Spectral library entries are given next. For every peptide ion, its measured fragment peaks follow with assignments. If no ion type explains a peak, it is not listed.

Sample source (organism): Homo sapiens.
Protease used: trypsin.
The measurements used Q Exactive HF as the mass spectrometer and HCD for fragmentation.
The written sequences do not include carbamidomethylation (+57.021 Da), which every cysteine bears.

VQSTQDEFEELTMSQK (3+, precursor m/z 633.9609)
120.081	999 <imm F>
129.102	522 <y1-H2O>
130.086	150 <y1-NH3>
147.113	314 <y1>
211.108	74 <b2-NH3>
228.134	168 <b2>
258.145	67 <y2-NH3>
362.203	198 <y3>
493.243	167 <y4>
594.291	314 <y5>
707.375	105 <y6>
788.344	73 <b7>
965.460	154 <y8>
Assignment confidence: firm, 99%